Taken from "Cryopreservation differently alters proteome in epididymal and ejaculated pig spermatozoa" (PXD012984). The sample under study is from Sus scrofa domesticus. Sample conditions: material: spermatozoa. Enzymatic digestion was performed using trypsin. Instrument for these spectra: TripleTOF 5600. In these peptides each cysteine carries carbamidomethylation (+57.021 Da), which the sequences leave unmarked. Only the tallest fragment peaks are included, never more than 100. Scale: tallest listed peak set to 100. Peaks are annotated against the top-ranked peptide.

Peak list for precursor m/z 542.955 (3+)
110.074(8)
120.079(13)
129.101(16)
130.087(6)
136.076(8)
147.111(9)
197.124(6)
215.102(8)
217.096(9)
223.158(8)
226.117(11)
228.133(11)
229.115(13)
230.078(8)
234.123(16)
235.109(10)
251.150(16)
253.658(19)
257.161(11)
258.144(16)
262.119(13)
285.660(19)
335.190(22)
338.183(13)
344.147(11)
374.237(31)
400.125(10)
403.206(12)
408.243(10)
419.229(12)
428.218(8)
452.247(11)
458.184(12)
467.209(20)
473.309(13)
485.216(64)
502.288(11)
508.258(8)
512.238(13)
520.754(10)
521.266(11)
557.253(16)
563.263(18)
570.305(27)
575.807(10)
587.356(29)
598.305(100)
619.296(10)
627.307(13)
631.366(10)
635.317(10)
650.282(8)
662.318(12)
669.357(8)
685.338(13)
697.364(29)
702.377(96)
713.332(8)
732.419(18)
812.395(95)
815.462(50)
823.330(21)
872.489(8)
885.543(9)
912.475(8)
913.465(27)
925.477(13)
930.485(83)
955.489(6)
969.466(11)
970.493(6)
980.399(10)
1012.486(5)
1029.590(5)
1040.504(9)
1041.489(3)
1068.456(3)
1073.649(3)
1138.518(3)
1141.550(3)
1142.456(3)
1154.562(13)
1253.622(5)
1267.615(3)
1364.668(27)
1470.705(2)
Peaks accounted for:
m/z 147.111: y1
m/z 374.237: y3
m/z 473.309: y4
m/z 587.356: y5
m/z 702.377: y6
m/z 815.462: y7
m/z 930.485: y8
m/z 251.150: b2
m/z 338.183: b3
m/z 485.216: b4
m/z 598.305: b5
m/z 697.364: b6
m/z 812.395: b7
m/z 925.477: b8
m/z 1040.504: b9
m/z 520.754: b9(2+)
m/z 1154.562: b10
m/z 1253.622: b11
m/z 627.307: b11(2+)
m/z 129.101: y1-18
m/z 130.087: y1-17
m/z 257.161: y2-18
m/z 258.144: y2-17
m/z 685.338: y6-17
m/z 912.475: y8-18
m/z 913.465: y8-17
m/z 467.209: b4-18
m/z 223.158: a2
m/z 570.305: a5
m/z 215.102: int. VD
m/z 228.133: int. VQ
m/z 230.078: int. DN
m/z 344.147: int. DLD
m/z 458.184: int. DLDN
m/z 110.074: immonium H
Interpretation: LHSM[+15.9949]IVDLDNVVQK
Estimated probability: 99%
Mods: oxidation on M4 | Molecular formula: C70H119N19O23S | Theoretical neutral mass: 1625.8447 Da | Matched intensity: 63% | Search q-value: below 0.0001 | Neutral mass: 1625.843 Da | Residues whose order the peaks leave open: L1-H2, V12-Q13